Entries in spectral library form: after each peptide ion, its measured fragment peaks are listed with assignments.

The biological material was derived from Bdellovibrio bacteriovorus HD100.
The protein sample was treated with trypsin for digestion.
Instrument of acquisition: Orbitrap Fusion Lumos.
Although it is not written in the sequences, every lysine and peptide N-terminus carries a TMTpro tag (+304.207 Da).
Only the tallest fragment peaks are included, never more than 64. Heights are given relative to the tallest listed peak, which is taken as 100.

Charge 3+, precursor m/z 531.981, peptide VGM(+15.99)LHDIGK
110.071 49 immonium H
201.123 11
226.815 89
226.831 58
230.171 16
248.193 7
253.092 17
285.668 8
288.202 34
304.672 7
305.215 33 cleaved tag
315.312 6
376.289 17 a1
388.287 29
397.746 13
404.282 28 b1
415.747 26
442.274 14
451.319 100 y1
455.258 46
461.304 27 b2
487.255 39 b6(2+)
508.340 67 y2
510.304 34
510.642 37
544.341 24 b3-64
548.800 15
564.404 17
608.339 27 b3
619.371 15
621.419 30 y3
657.424 40 b4-64
684.896 20
686.892 20
687.393 39
716.896 15
718.899 11
719.398 19
721.423 28 b4
736.453 50 y4
745.352 9
759.414 8
837.441 9
906.494 30
935.482 8
1207.651 15
1215.659 7
1221.663 7
Probability: 0.99

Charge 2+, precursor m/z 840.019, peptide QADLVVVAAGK
208.435 4
222.278 4
226.819 54
230.170 21
232.177 5
233.180 12
243.336 5
300.155 6 int(ADL)
305.215 16 cleaved tag
372.229 6
388.288 5
401.863 4
405.278 7 a1
433.272 42 b1
434.978 4
451.319 26 y1
498.290 6
504.309 19 b2
508.340 52 y2
578.380 5
579.378 43 y3
619.336 90 b3
650.415 66 y4
732.420 61 b4
745.181 6
749.484 50 y5
803.496 8 a5
831.010 6 prec-18(2+)
831.489 100 b5
848.550 46 y6
930.557 76 b6
947.619 17 y7
1001.632 5 a7
1029.625 60 b7
1060.706 14 y8
1078.840 5
1100.657 23 b8
1171.696 19 b9
1175.740 5 y9
1246.765 13 y10
1290.637 4
1374.841 6
1449.863 6
1499.912 5
1517.898 35
1521.906 34
1523.915 33
Probability: 0.99